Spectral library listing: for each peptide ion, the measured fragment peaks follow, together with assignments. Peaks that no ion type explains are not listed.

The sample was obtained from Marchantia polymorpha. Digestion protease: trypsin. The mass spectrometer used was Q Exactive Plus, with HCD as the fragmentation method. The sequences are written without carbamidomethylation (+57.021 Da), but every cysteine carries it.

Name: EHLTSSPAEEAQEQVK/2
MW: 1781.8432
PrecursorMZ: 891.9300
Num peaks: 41
110.071 6 imm. H
129.102 5 y1-H2O
130.086 3 y1-NH3
147.113 8 y1
239.113 3 a2
246.181 8 y2
249.098 47 b2-H2O
251.150 3 int(HL)
258.108 3 int(QE)
267.108 100 b2
356.230 3 y3-H2O
362.181 21 b3-H2O
374.239 6 y3
380.192 75 b3
463.229 19 b4-H2O
481.239 16 b4
503.283 8 y4
550.262 11 b5-H2O
568.268 7 b5
631.337 6 y5
637.292 17 b6-H2O
655.304 11 b6
702.380 10 y6
818.399 3 y15-H2O++
827.412 9 y15++
831.421 9 y7
882.922 32 precursor-H2O++
934.431 3 b9-H2O
952.436 3 b9
960.460 4 y8
1031.501 4 y9
1063.460 3 b10-H2O
1081.477 4 b10
1111.526 2 y10-NH3
1128.551 65 y10
1152.517 3 b11
1215.583 27 y11
1280.571 3 b12
1302.613 31 y12
1403.663 43 y13
1516.742 29 y14
Confidence: 0.99

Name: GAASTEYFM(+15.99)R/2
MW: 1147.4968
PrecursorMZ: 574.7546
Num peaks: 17
101.071 45 a2
102.055 22 imm. E
120.081 29 imm. F
129.066 100 b2
136.076 26 imm. Y
175.119 60 y1
200.103 56 b3
422.687 18 y6-H2O++
469.218 21 y3
568.285 24 y4-CH4SO
632.283 57 y4
697.329 28 y5-CH4SO
761.324 57 y5
798.372 44 y6-CH4SO
862.376 44 y6
885.411 45 y7-CH4SO
949.403 46 y7
Confidence: 0.99

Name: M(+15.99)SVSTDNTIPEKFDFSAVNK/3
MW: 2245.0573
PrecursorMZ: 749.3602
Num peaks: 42
120.081 7 imm. F
129.102 30 y1-H2O
130.086 5 y1-NH3
147.112 13 y1
171.076 11 b2-CH4SO
207.079 32 a2
217.064 8 b2-H2O
227.102 10 int(PE)
235.074 62 b2
244.128 9 y2-NH3
261.155 40 y2
270.144 14 b3-CH4SO
313.114 6 int(TDN-H2O)
316.132 15 b3-H2O
331.123 7 int(TDN)
334.142 48 b3
355.197 12 int(PEK)
360.223 6 y3
403.164 5 b4-H2O
421.174 5 b4
432.173 6 int(TDNT)
518.292 6 y5
528.283 7 y9++
617.291 7 int(PEKFD)
641.326 59 y11++
665.361 15 y6
687.293 5 b7-CH4SO
697.867 8 y12++
764.361 7 int(PEKFDF)
780.385 10 y7
805.412 6 y14++
834.322 8 b8-H2O
862.927 10 y15++
913.447 12 y16++
927.453 16 y8
947.957 6 y17-H2O++
956.964 39 y17++
1006.503 12 y18++
1050.023 8 y19++
1264.620 9 y11-NH3
1281.644 100 y11
1394.715 5 y12
Confidence: 0.99